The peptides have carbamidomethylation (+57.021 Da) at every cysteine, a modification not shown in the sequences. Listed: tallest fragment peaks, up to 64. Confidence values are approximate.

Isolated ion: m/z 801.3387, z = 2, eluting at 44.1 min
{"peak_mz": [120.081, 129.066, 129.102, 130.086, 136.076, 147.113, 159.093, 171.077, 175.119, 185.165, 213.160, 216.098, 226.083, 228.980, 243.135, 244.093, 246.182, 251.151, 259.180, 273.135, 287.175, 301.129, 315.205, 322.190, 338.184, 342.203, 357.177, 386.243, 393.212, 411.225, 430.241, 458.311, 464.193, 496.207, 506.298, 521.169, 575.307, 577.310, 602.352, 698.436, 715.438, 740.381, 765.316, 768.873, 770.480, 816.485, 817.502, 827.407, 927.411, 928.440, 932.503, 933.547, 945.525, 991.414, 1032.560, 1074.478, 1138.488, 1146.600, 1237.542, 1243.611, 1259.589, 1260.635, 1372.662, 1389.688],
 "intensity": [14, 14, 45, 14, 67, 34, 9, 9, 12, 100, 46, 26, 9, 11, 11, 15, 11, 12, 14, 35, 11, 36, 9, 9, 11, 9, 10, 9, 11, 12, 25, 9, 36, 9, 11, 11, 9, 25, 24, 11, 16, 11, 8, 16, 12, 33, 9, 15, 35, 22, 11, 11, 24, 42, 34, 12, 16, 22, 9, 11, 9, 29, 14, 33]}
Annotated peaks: 120.081: Imm-F; 129.102: y1-H2O; 130.086: y1-NH3; 136.076: Imm-Y; 147.113: y1; 159.093: Imm-W; 226.083: internal-EGG-H2O; 244.093: internal-EGG; 273.135: a2; 301.129: b2; 464.193: b3; 496.207: y10^2; 765.316: y8; 927.411: y10-CH4SO; 991.414: y10; 1074.478: y11-CH4SO; 1138.488: y11; 1237.542: y12-CH4SO
Call: NWYFPEGGNEGGM(+15.99)K
Reliability: probable, 90%
Monoisotopic mass: 1600.6616 Da
Precursor mass error: +0.8 ppm
Bonds covered: 5 of 13
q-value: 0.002
Precursor neutral mass: 1600.663 Da
Residues whose order the peaks leave open: N1-W2, P5-E6, G7-M13

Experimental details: Conditions of this sample: organism: Metallosphaera javensis; material: whole cells; treatment: none (host monoculture). Cleaved with trypsin. Mass spectrometer Orbitrap Exploris 480, fragmentation HCD.